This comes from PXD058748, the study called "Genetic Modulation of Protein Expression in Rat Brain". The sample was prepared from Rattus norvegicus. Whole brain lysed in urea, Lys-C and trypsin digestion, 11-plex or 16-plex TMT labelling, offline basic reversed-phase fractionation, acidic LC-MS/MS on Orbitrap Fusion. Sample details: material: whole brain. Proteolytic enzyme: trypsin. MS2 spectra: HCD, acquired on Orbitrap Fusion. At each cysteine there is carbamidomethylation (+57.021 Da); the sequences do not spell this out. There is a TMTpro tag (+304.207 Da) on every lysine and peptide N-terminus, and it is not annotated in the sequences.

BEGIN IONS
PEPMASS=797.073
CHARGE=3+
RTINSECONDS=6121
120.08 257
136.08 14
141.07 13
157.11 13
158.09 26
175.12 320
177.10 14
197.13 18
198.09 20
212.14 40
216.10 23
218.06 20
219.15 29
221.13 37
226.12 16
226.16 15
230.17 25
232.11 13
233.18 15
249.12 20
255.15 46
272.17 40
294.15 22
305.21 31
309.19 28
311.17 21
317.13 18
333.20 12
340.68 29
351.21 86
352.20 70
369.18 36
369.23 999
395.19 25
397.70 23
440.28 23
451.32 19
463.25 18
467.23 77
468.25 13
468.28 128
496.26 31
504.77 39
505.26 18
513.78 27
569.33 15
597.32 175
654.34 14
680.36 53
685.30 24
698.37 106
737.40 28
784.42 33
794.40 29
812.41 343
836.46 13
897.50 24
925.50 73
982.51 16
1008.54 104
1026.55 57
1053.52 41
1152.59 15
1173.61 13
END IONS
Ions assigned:
175.12	y1 +R
272.17	y2 +P
369.23	y3 +P
468.28	b1 +Y
597.32	b2 +E
698.37	b3 +T
812.41	b4 +N
925.50	b5 +L
1026.55	b6 +T
1173.61	b7 +F
157.11	y1-18
158.09	y1-17
255.15	y2-17
351.21	y3-18
352.20	y3-17
467.23	y4-17
737.40	y7-64
836.46	y8-64
1053.52	y10-64
1152.59	y11-64
680.36	b3-18
794.40	b4-18
1008.54	b6-18
440.28	a1
569.33	a2
784.42	a4
897.50	a5
198.09	internal-TN-18
216.10	internal-TN
218.06	internal-GC
221.13	internal-TF-28
249.12	internal-TF
317.13	internal-VGC
120.08	immonium F
136.08	immonium Y
305.21	cleaved tag
Candidate sequences:
1. YETNLTFVGCVGM(+15.99)LDPPR - high, 90%
Modifications: oxidation on M13
Calculated mass: 2388.1778 Da
Explained intensity: 85%
Measured neutral mass: 2388.197 Da
Order not shown by the fragments: V8-D15